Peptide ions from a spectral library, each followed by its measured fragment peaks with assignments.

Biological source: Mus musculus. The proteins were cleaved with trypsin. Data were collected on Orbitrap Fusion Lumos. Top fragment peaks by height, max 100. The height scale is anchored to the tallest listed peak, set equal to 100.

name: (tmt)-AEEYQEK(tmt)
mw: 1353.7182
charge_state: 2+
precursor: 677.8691
1. [125.1605]=5
2. [133.0613]=5
3. [133.0651]=15
4. [136.0759]=46 (imm(Y))
5. [141.9695]=5
6. [156.0770]=11
7. [157.1333]=5
8. [158.0928]=12
9. [173.1495]=9
10. [175.1193]=39
11. [176.1599]=11
12. [186.1532]=8
13. [188.1600]=6
14. [190.0988]=5
15. [201.8304]=4
16. [209.1292]=5
17. [213.0696]=5
18. [229.1671]=5
19. [230.1706]=100 (whole tag)
20. [248.1815]=9
21. [249.1601]=27
22. [257.8472]=4
23. [258.2742]=4
24. [273.2129]=16 (a1)
25. [277.1552]=10
26. [288.2514]=6
27. [299.1875]=5
28. [301.2077]=18 (b1)
29. [301.4361]=5
30. [321.7092]=5
31. [366.1898]=5
32. [376.2764]=44 (y1)
33. [383.2157]=10
34. [402.2554]=11 (a2)
35. [404.3431]=5
36. [411.6929]=5
37. [430.2507]=22 (b2)
38. [435.1981]=5
39. [479.8511]=5
40. [482.4679]=6
41. [505.3192]=5 (y2)
42. [517.2730]=9
43. [531.2986]=11 (a3)
44. [539.3401]=10
45. [559.2932]=24 (b3)
46. [597.2637]=5
47. [613.8110]=5
48. [630.3201]=6
49. [633.3790]=10 (y3)
50. [659.5471]=6
51. [668.8608]=6 (parent-H2O²⁺)
52. [674.5278]=5
53. [696.8231]=5
54. [722.3552]=12 (b4)
55. [796.4406]=12 (y4)
56. [828.3256]=5
57. [850.4154]=14 (b5)
58. [897.9901]=6
59. [951.4656]=10 (a6)
60. [979.4545]=13 (b6)
61. [997.4611]=7
62. [1012.4789]=7
63. [1054.5271]=6 (y6)
64. [1078.1509]=5
65. [1125.5640]=6
66. [1126.8590]=5
67. [1179.5769]=10
68. [1196.6002]=9
69. [1197.5989]=25
Assignment confidence: 0.99

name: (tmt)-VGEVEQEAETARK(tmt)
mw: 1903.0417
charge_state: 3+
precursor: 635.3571
1. [120.0810]=6
2. [136.0760]=16
3. [143.0357]=4
4. [144.4511]=4
5. [146.9087]=4
6. [153.9391]=4
7. [158.0927]=5
8. [175.1193]=21
9. [183.1129]=5
10. [187.0719]=10 (internal GE)
11. [210.2080]=5
12. [212.2755]=4
13. [221.5855]=5
14. [230.1707]=100 (whole tag)
15. [240.0986]=5 (internal EQ-H2O)
16. [248.1812]=7
17. [258.1092]=8 (internal EQ)
18. [264.7928]=5
19. [269.1255]=10
20. [288.2032]=5
21. [292.1686]=5
22. [294.1572]=5
23. [301.2443]=14 (a1)
24. [304.2183]=5
25. [324.1196]=5
26. [329.2395]=13 (b1)
27. [341.6451]=5
28. [352.7352]=15 (y4²⁺)
29. [376.2767]=41 (y1)
30. [378.2613]=5
31. [452.7751]=19 (y6²⁺)
32. [487.3086]=8 (a3)
33. [515.3035]=33 (b3)
34. [515.3505]=10 (y2-NH3)
35. [565.7534]=5
36. [576.3555]=5
37. [581.3281]=5 (y8²⁺)
38. [586.3868]=15 (y3-NH3)
39. [587.3257]=7
40. [603.4056]=5
41. [614.3719]=28 (b4)
42. [621.0162]=5
43. [629.6819]=6 (parent-NH3³⁺)
44. [687.4343]=7 (y4-NH3)
45. [698.5499]=6
46. [743.4155]=21 (b5)
47. [764.9016]=6 (b12²⁺)
48. [773.9017]=11
49. [788.4136]=16 (y12²⁺)
50. [837.9484]=6
51. [871.4722]=13 (b6)
52. [873.4655]=21
53. [874.9702]=34
54. [887.5128]=6 (y6-NH3)
55. [888.5019]=8
56. [904.5415]=5 (y6)
57. [972.5239]=6
58. [1112.5925]=8
59. [1161.6495]=9 (y8)
60. [1238.1422]=5
61. [1290.6825]=6 (y9)
62. [1389.6577]=6
63. [1593.8209]=6
64. [1595.8044]=7
65. [1663.9882]=6
66. [1672.5737]=6
67. [1748.9507]=5
Assignment confidence: 0.99

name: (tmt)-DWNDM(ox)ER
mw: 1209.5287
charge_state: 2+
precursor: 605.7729
1. [120.0810]=5
2. [136.0757]=6
3. [156.0768]=9
4. [158.0925]=19 (y1-NH3)
5. [159.0918]=5 (imm(W))
6. [159.1002]=3
7. [175.1191]=81 (y1)
8. [178.3005]=8
9. [185.0921]=5
10. [186.1535]=4
11. [188.1597]=6
12. [201.0871]=5
13. [213.0870]=5
14. [214.6400]=3
15. [215.1139]=3
16. [223.1440]=3
17. [226.1189]=3
18. [227.1142]=3
19. [230.1703]=49 (whole tag)
20. [232.1404]=4
21. [233.1284]=5
22. [248.1807]=10
23. [252.1446]=4
24. [269.1247]=6
25. [272.1722]=3
26. [273.2125]=9
27. [286.1508]=6 (y2-H2O)
28. [287.1355]=3 (y2-NH3)
29. [288.1428]=3
30. [300.6523]=3
31. [301.1628]=5
32. [304.1616]=10 (y2)
33. [312.1668]=6
34. [313.1147]=3
35. [317.2025]=8 (a1)
36. [319.1728]=20
37. [322.6773]=3
38. [327.1828]=3
39. [329.1936]=6
40. [330.1423]=4
41. [331.2183]=6
42. [338.1823]=5
43. [345.1643]=3
44. [345.1975]=34 (b1)
45. [352.1623]=3
46. [359.1663]=3
47. [359.2132]=7
48. [360.1755]=3
49. [370.1724]=5
50. [376.2759]=12
51. [387.1989]=39 (y3-CH4SO)
52. [399.1305]=3
53. [402.2552]=3
54. [430.2500]=6
55. [451.1970]=4 (y3)
56. [485.7560]=3
57. [501.2406]=3
58. [503.2821]=8 (a2)
59. [508.7583]=6
60. [530.7540]=34
61. [531.2780]=9 (b2)
62. [537.7645]=4
63. [544.7695]=4
64. [548.3013]=3
65. [573.3032]=10
66. [573.7727]=100 (parent-CH4SO²⁺)
67. [573.8044]=11
68. [577.3177]=5
69. [588.3212]=3
70. [598.2604]=7
71. [600.2959]=4
72. [617.3253]=8 (a3)
73. [645.3199]=15 (b3)
74. [648.3563]=7
75. [688.3629]=8
76. [717.3622]=5
77. [732.3513]=12 (a4)
78. [743.3226]=3 (b4-NH3)
79. [744.3610]=8
80. [750.8622]=3
81. [760.3466]=60 (b4)
82. [785.3208]=3
83. [787.3689]=4
84. [802.3478]=38 (y6-CH4SO)
85. [830.3949]=5
86. [840.3922]=3
87. [843.3840]=9 (b5-CH4SO)
88. [846.4036]=4
89. [852.3854]=5
90. [892.4246]=8
91. [917.3741]=7
92. [944.4320]=5
93. [972.4279]=3 (b6-CH4SO)
94. [974.3948]=4
95. [988.4110]=12
96. [988.4774]=3
97. [989.4113]=23
98. [992.4199]=17
99. [1053.4667]=3
100. [1056.4691]=7
Assignment confidence: 0.99

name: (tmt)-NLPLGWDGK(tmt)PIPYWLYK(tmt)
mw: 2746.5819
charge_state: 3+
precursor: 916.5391
1. [120.0811]=2
2. [136.0762]=2 (imm(Y))
3. [159.0920]=9 (imm(W))
4. [173.1500]=6
5. [175.1566]=2
6. [176.1600]=4
7. [178.2935]=2
8. [183.1496]=10 (internal LP-CO)
9. [186.1534]=6
10. [188.1601]=6
11. [211.1445]=7 (internal LP)
12. [212.1033]=4
13. [229.1674]=2
14. [230.1706]=100 (whole tag)
15. [233.1289]=10 (internal PY-CO)
16. [244.1085]=2 (internal GW)
17. [248.1814]=5
18. [261.1239]=15 (internal PY)
19. [268.1662]=4 (internal PLG)
20. [272.1765]=3 (internal WL-CO)
21. [273.2129]=3
22. [300.1713]=2 (internal WL)
23. [313.2442]=5
24. [316.2190]=15 (a1)
25. [344.2138]=78 (b1)
26. [376.2766]=27 (y1)
27. [386.2610]=2
28. [387.2924]=3 (internal GK(tmt)-CO)
29. [415.2876]=10 (internal GK(tmt))
30. [429.3029]=30 (a2)
31. [433.2977]=2
32. [447.2031]=13 (internal PYW)
33. [451.3230]=3
34. [454.2462]=2 (internal PLGW)
35. [455.3182]=2 (internal K(tmt)P)
36. [457.2978]=40 (b2)
37. [520.3305]=2
38. [530.3140]=3 (internal DGK(tmt))
39. [532.2924]=2
40. [539.3400]=27 (y2)
41. [539.3699]=2
42. [554.3508]=4 (b3)
43. [560.2876]=5 (internal IPYW)
44. [569.2719]=4 (internal PLGWD)
45. [597.4291]=6
46. [625.4248]=4 (internal GK(tmt)PI)
47. [639.4404]=4 (a4)
48. [643.3220]=3
49. [652.4240]=18 (y3)
50. [667.4349]=7 (b4)
51. [680.3592]=3
52. [706.4277]=7
53. [706.9291]=10
54. [712.4564]=2
55. [715.4337]=2
56. [716.3917]=2 (internal WDGK(tmt))
57. [720.4251]=9 (b9²⁺)
58. [720.9266]=10 (b9²⁺ 13C)
59. [724.4561]=6 (b5)
60. [768.9510]=2 (b10²⁺)
61. [773.4169]=2
62. [774.4166]=2
63. [793.4434]=2
64. [811.4958]=4
65. [811.9975]=6
66. [825.4934]=5 (b11²⁺)
67. [830.5869]=3
68. [838.5024]=11 (y4)
69. [852.5031]=2
70. [856.5094]=2
71. [862.0217]=2 (y10²⁺)
72. [862.5226]=5 (y10²⁺ 13C)
73. [882.5403]=4
74. [927.5831]=2
75. [935.5198]=3
76. [941.4913]=3
77. [942.0555]=2
78. [944.5034]=2
79. [955.5598]=8 (b13²⁺)
80. [983.5508]=11
81. [1000.5434]=2
82. [1001.5668]=4 (y5)
83. [1025.5619]=10 (b7)
84. [1068.6505]=2
85. [1080.6052]=3
86. [1081.6057]=3
87. [1082.5857]=3 (b8)
88. [1096.6366]=4
89. [1098.6182]=26 (y6)
90. [1146.6526]=2
91. [1165.6938]=4
92. [1193.6826]=3 (y16-H2O²⁺)
93. [1194.6888]=4
94. [1282.7134]=2
95. [1283.7170]=2
96. [1308.7538]=5 (y8)
97. [1309.7594]=6 (y8 13C)
98. [1412.8441]=2
99. [1439.8348]=2 (b9)
100. [1567.9154]=2
Assignment confidence: 0.99

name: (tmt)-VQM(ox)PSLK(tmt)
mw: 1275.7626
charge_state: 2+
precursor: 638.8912
1. [136.0760]=1
2. [157.0975]=1
3. [158.1364]=1
4. [173.1500]=3
5. [175.1567]=2
6. [176.1601]=3
7. [185.0925]=1
8. [186.1534]=3
9. [188.1600]=4
10. [195.0768]=2
11. [212.1035]=1
12. [229.1673]=2
13. [230.1707]=71 (whole tag)
14. [248.1813]=22
15. [301.2445]=39 (a1)
16. [329.2395]=33 (b1)
17. [330.2711]=1
18. [337.2266]=1 (y4²⁺)
19. [346.2664]=2
20. [372.2817]=5
21. [376.2768]=25 (y1)
22. [429.3032]=17 (a2)
23. [433.2970]=1
24. [456.2946]=1
25. [457.2982]=37 (b2)
26. [457.3362]=2
27. [489.3611]=10 (y2)
28. [512.3406]=5
29. [514.3560]=2
30. [515.3194]=1
31. [516.3201]=2
32. [517.3197]=2
33. [518.3298]=1
34. [540.3356]=15 (b3-CH4SO)
35. [564.3644]=10
36. [571.3730]=2
37. [576.3932]=5 (y3)
38. [584.3617]=4
39. [584.8774]=1
40. [597.8846]=1
41. [598.3795]=3
42. [599.3563]=2
43. [602.3691]=1
44. [604.3342]=3 (b3)
45. [606.3892]=6
46. [606.8907]=100 (parent-CH4SO²⁺)
47. [630.4038]=4
48. [631.3783]=5
49. [655.4357]=1 (y4-H2O)
50. [671.4304]=11
51. [673.4459]=48 (y4)
52. [696.4247]=2
53. [710.3899]=1
54. [724.4207]=5 (b5-CH4SO)
55. [729.4583]=1
56. [756.4833]=22 (y5-CH4SO)
57. [784.4792]=1
58. [799.4899]=2
59. [809.5093]=3
60. [819.4938]=1
61. [820.4822]=1 (y5)
62. [837.5052]=5 (b6-CH4SO)
63. [855.5154]=3
64. [866.5306]=3
65. [867.5168]=8
66. [884.5415]=15 (y6-CH4SO)
67. [898.5215]=1
68. [983.6104]=6
69. [1037.6278]=2
70. [1040.6333]=2
71. [1054.6472]=13
72. [1055.6475]=25
73. [1058.6562]=17
74. [1118.6470]=1
75. [1119.6443]=2
76. [1121.6539]=1
77. [1122.6599]=1
Assignment confidence: 0.99